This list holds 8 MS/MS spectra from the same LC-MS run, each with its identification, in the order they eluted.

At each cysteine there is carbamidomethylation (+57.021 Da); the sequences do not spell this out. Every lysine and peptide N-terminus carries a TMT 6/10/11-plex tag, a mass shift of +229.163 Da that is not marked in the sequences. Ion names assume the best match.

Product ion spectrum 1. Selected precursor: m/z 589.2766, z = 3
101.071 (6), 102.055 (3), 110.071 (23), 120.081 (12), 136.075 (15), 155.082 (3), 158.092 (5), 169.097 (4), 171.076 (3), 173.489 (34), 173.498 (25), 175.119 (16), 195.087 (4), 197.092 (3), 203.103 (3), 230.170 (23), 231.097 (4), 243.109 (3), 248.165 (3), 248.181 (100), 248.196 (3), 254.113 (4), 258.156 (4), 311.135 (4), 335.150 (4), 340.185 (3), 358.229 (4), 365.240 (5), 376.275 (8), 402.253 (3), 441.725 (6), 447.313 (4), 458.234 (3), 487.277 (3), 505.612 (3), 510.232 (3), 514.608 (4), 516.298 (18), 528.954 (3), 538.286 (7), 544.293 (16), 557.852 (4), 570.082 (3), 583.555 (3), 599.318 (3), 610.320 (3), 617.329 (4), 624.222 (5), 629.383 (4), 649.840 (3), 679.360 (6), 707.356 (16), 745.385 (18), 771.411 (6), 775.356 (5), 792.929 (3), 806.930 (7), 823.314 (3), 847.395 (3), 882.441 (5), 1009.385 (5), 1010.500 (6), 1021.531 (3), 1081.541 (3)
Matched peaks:
ion	m/z
imm(Q)	101.071
imm(E)	102.055
y1-NH3	158.092
y1	175.119
cleaved tag	230.170
y2	335.150
b2	402.253
b3	516.298
y4	624.222
b4	629.383
y6	823.314
y8	1009.385
Match: ATNLQGEAQCECR
Reliability: 90%
PTMs: only the fixed ones | Bonds covered: 8 of 12 | Neutral mass: 1764.808 Da

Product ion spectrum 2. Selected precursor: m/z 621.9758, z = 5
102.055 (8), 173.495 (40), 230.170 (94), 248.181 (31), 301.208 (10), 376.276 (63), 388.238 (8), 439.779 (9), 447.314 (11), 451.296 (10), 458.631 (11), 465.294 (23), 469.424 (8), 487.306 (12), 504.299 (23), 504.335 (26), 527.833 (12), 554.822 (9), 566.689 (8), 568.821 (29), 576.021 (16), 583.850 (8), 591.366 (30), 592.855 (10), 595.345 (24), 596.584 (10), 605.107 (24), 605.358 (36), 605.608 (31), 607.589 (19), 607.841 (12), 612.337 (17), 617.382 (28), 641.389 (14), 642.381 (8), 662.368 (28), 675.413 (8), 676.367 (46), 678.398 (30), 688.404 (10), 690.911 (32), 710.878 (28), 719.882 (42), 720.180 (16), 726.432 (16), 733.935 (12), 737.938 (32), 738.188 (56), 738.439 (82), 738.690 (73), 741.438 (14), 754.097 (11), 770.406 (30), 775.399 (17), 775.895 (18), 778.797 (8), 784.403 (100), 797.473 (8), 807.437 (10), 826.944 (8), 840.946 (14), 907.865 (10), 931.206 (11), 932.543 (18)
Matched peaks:
ion	m/z
cleaved tag	230.170
b1	301.208
y1	376.276
b2	388.238
b5++	465.294
y8++	527.833
b11+++	576.021
b8-H2O++	583.850
b8++	592.855
y4	617.382
y11++	642.381
y12++	690.911
y18+++	726.432
Match: ASPSKPASPSKPASAPAIRPGSK
Reliability: 90%
PTMs: only the fixed ones | Bonds covered: 9 of 22 | Neutral mass: 3104.843 Da

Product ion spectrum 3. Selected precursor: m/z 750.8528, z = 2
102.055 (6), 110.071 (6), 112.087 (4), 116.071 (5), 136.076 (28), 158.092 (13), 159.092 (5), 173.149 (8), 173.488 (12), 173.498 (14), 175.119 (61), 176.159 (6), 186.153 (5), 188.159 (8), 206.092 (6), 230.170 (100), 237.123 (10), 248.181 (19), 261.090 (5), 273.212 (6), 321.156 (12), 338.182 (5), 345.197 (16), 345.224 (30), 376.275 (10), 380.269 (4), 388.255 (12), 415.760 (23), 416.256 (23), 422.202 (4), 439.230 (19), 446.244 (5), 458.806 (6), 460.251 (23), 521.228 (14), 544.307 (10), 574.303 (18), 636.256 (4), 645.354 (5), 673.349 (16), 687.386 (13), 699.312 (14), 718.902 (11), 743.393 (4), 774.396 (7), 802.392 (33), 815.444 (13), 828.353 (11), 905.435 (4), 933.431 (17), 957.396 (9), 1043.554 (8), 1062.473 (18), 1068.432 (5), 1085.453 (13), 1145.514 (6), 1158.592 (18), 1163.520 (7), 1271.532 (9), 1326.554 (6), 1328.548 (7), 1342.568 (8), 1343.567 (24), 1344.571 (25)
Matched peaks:
ion	m/z
imm(E)	102.055
imm(R-NH3)	112.087
imm(Y)	136.076
y1-NH3	158.092
imm(W)	159.092
y1	175.119
cleaved tag	230.170
y2-NH3	321.156
y2	338.182
a1	388.255
y3-NH3	422.202
y3	439.230
b2	544.307
a3	645.354
b3	673.349
y5	699.312
a4	774.396
b4	802.392
y6	828.353
a5	905.435
b5	933.431
y7	957.396
b6	1062.473
y8-NH3	1068.432
y8	1085.453
b7-H2O	1145.514
b7	1163.520
Match: WQEEMETYR
Reliability: 99%
PTMs: only the fixed ones | Bonds covered: 8 of 8 | Neutral mass: 1499.691 Da

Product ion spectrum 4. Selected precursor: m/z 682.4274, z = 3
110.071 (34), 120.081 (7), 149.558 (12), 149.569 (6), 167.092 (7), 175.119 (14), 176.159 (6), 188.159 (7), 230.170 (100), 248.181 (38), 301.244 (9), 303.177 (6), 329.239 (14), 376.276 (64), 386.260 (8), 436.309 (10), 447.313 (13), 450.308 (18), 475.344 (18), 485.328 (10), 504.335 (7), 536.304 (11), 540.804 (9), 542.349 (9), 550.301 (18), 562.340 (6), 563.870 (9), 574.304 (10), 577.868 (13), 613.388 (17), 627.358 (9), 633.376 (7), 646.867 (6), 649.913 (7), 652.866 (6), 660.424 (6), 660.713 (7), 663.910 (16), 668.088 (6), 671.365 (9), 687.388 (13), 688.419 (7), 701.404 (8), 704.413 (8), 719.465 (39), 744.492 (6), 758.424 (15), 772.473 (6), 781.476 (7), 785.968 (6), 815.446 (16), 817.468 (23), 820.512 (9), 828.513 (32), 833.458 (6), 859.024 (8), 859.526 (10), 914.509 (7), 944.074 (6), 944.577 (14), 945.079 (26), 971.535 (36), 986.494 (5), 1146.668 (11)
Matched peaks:
ion	m/z
imm(F)	120.081
cleaved tag	230.170
a1	301.244
b1	329.239
y1	376.276
b2	386.260
b5++	450.308
y2	475.344
b3	485.328
b4	542.349
b8++	577.868
b9++	613.388
b10++	663.910
y4	719.465
y11-NH3++	772.473
b12++	785.968
y5	820.512
y13++	859.024
y13++ iso1	859.526
y7-H2O	944.577
y9	1146.668
Match: VGVGKPSAATPFVK
Reliability: 99%
PTMs: only the fixed ones | Bonds covered: 10 of 13 | Neutral mass: 2044.260 Da

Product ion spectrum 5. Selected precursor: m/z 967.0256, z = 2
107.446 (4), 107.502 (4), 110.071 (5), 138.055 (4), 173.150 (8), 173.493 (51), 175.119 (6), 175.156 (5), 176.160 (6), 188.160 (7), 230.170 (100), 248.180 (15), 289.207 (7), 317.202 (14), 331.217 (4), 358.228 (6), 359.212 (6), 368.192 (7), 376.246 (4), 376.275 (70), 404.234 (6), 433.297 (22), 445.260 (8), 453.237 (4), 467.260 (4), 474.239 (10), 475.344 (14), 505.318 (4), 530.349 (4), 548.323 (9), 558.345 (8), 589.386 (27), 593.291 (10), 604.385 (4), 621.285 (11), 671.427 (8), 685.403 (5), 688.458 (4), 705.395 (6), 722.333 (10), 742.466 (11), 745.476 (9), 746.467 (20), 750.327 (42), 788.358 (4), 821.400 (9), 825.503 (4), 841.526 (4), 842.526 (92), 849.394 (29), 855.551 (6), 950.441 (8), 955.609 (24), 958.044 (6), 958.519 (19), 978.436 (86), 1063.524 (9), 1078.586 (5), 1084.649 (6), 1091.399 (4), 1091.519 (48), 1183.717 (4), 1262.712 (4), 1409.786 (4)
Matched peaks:
ion	m/z
cleaved tag	230.170
a1	289.207
b1	317.202
int PGVN	368.192
y1	376.275
b2	404.234
int PGVNV	467.260
y2	475.344
y3	589.386
a4	593.291
b4	621.285
y4-NH3	671.427
y4	688.458
a5	722.333
y5	745.476
b5	750.327
a6	821.400
y6-NH3	825.503
y6	842.526
b6	849.394
a7	950.441
y7	955.609
prec-NH3++	958.519
b7	978.436
a8	1063.524
y8	1084.649
b8	1091.519
y9	1183.717
Match: SSGCEVELPGVNVK
Reliability: 99%
PTMs: only the fixed ones | Bonds covered: 12 of 13 | Neutral mass: 1932.037 Da

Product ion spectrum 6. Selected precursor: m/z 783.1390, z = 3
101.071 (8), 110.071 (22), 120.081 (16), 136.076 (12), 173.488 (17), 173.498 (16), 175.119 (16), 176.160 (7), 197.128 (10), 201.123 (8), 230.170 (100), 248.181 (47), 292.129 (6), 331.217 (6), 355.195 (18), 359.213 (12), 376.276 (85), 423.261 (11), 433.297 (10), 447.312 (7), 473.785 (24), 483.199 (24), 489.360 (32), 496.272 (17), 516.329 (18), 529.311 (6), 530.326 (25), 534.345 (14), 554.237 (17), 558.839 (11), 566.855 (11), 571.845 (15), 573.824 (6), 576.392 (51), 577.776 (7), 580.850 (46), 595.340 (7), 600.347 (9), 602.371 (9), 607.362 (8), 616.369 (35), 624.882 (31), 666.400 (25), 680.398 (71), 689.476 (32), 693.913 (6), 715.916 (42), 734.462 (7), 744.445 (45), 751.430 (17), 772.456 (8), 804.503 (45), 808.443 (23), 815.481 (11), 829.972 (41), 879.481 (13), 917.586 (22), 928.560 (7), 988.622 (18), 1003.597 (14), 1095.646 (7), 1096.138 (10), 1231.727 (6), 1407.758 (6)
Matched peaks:
ion	m/z
imm(Q)	101.071
int LS	201.123
cleaved tag	230.170
a1	331.217
b1	359.213
y1	376.276
b3++	423.261
b4++	473.785
y2	489.360
b5++	530.326
y8++	558.839
b6-H2O++	571.845
y3	576.392
b6++	580.850
b7-H2O++	607.362
b7++	616.369
b8++	680.398
y4	689.476
b9++	715.916
b10++	772.456
y5	804.503
b11++	829.972
y6	917.586
y7	988.622
b7	1231.727
Match: EKETLTAQALDLSLK
Reliability: 99%
PTMs: only the fixed ones | Bonds covered: 13 of 14 | Neutral mass: 2346.395 Da

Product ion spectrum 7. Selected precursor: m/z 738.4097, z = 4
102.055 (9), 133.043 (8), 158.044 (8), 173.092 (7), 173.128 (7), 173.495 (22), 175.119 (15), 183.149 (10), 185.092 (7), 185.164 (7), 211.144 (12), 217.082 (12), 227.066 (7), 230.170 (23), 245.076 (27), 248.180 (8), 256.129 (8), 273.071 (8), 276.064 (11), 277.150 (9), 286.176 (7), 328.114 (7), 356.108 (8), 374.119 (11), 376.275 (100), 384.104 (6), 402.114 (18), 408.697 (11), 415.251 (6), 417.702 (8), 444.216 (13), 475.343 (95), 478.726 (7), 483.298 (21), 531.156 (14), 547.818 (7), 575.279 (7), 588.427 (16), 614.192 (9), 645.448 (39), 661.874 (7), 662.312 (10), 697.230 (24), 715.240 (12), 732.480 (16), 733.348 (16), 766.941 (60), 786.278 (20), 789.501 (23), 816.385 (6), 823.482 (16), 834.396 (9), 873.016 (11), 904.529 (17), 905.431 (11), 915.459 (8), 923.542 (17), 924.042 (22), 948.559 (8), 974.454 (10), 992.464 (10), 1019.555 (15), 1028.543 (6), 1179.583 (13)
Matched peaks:
ion	m/z
imm(E)	102.055
imm(C(cam))	133.043
y1	175.119
cleaved tag	230.170
b2	415.251
y8++	483.298
y9++	547.818
b3	575.279
y11++	661.874
b4	662.312
b5	733.348
y13++	766.941
b6-H2O	816.385
y14++	823.482
b6	834.396
y15++	873.016
b7	905.431
y16++	923.542
y16++ iso1	924.042
y8-NH3	948.559
b8-H2O	974.454
b8	992.464
Match: GQCSATASLTVLPLVEEPPREVVLR
Reliability: 99%
PTMs: only the fixed ones | Bonds covered: 15 of 24 | Neutral mass: 2949.610 Da

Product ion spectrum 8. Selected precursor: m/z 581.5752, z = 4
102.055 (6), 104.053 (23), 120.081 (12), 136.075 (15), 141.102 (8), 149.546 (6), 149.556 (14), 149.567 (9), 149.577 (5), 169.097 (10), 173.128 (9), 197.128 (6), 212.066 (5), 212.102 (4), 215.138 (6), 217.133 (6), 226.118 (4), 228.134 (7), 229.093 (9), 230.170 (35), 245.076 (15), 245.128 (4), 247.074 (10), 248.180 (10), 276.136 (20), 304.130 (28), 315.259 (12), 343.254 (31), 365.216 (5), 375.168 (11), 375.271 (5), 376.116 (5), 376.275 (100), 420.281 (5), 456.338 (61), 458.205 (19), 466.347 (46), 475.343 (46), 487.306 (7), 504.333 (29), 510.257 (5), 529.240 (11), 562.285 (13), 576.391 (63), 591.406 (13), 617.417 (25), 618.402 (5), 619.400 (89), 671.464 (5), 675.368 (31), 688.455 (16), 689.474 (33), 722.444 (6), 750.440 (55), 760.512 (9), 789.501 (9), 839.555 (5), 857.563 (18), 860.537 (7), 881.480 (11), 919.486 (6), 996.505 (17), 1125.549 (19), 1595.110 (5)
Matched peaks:
ion	m/z
imm(E)	102.055
imm(M)	104.053
imm(Y)	136.075
int PA-CO	141.102
int PA	169.097
int LT-H2O	197.128
int NP	212.102
int LT	215.138
int IN	228.134
int NN	229.093
cleaved tag	230.170
int DE	245.076
int MD	247.074
a1	315.259
b1	343.254
int MDE	376.116
y1	376.275
y6-H2O++	420.281
b2	456.338
y2	475.343
y3	576.391
a3	591.406
b3	619.400
y4-H2O	671.464
y4	689.474
a4	722.444
b4	750.440
y5	760.512
y6-H2O	839.555
y6	857.563
b5	881.480
b6	996.505
b7	1125.549
Match: ILYMMDEINNPALTVK
Reliability: 99%
PTMs: only the fixed ones | Bonds covered: 13 of 15 | Neutral mass: 2322.272 Da

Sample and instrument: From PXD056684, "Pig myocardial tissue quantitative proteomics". Source organism: Sus scrofa domesticus. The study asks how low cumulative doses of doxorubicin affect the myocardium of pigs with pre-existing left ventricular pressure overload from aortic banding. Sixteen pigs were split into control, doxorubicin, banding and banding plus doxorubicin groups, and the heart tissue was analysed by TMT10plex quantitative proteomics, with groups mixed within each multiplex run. Recorded for this sample: strain: Large White; material: myocardial tissue. Digestion was done with trypsin. Tandem mass spectra were obtained on Orbitrap Fusion by means of HCD fragmentation.